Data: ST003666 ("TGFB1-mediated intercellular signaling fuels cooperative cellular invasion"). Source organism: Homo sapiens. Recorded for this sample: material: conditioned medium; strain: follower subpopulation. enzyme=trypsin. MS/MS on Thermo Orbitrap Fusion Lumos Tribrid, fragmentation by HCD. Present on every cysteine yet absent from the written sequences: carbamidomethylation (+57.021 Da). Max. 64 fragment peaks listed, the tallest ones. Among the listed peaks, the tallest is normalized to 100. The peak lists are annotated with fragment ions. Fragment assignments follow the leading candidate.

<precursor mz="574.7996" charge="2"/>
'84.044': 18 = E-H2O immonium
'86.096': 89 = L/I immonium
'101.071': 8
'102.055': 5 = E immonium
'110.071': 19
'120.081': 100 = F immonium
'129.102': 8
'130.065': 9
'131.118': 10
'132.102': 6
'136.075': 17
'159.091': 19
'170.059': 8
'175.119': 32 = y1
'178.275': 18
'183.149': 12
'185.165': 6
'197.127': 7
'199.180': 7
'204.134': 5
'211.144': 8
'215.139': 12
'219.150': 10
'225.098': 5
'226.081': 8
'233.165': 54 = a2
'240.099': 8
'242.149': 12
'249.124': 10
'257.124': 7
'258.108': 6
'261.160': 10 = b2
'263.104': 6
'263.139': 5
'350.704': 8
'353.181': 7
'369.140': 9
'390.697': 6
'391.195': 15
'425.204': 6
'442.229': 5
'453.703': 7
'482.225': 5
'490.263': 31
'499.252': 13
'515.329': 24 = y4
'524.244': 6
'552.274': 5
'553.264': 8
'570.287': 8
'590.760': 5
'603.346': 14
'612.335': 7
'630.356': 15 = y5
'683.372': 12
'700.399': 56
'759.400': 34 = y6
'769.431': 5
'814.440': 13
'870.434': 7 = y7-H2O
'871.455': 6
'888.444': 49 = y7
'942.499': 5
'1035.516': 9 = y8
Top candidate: LFEEDNLLR
Conf.: 99%
Modifications: none
Chemical formula: C51H81N13O17
Precursor error: -2.3 ppm
Intensity explained: 46%
Bond coverage: 6 of 8
Organism: Homo sapiens
Neutral mass: 1147.585 Da
Cleavage: one end was not made by the enzyme